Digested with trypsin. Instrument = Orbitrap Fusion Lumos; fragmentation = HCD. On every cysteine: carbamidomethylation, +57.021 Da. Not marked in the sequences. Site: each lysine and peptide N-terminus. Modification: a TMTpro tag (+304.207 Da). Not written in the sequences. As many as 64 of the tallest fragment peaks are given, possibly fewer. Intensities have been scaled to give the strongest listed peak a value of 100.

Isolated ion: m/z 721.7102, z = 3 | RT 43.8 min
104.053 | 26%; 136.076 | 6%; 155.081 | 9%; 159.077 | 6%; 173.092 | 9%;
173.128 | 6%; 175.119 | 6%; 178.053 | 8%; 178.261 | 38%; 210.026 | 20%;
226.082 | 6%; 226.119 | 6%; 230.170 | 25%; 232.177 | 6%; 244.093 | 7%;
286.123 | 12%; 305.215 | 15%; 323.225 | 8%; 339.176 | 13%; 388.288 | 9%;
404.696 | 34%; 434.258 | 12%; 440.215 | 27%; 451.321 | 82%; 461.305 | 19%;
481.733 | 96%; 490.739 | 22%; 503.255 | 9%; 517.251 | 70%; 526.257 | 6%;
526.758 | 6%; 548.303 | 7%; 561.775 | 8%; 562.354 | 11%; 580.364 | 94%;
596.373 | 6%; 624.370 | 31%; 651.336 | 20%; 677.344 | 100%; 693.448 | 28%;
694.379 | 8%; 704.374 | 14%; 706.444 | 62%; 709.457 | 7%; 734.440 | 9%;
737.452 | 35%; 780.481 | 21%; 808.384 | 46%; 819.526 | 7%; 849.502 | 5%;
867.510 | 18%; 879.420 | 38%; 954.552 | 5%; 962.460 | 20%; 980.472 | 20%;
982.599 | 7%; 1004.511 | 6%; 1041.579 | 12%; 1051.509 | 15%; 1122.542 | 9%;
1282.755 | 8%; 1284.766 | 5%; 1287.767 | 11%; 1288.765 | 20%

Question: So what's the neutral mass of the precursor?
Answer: 2162.109 Da, obtained as 3 × (m/z − 1.00728).

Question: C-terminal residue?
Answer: Lysine, written K.

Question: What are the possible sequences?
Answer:
* ENEMATAASSSSLEK - 0.99

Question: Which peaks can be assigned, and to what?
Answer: {"677.344": "b3", "580.364": "y2", "451.321": "y1", "808.384": "b4", "879.420": "b5", "693.448": "y3", "104.053": "Imm-M", "780.481": "y4", "962.460": "b6-H2O", "980.472": "b6", "867.510": "y5", "305.215": "tag ion", "1051.509": "b7", "434.258": "b1", "1041.579": "y7", "562.354": "y2-H2O", "1122.542": "b8", "155.081": "AT-H2O internal", "173.092": "AT internal", "548.303": "b2", "244.093": "NE internal", "226.082": "NE-H2O internal", "159.077": "AS internal", "849.502": "y5-H2O", "954.552": "y6"}

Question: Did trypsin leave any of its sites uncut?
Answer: No missed cleavages.

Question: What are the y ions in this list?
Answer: y1, y2, y3, y4, y5, y6 and y7.

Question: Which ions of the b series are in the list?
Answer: b1, b2, b3, b4, b5, b6, b7 and b8.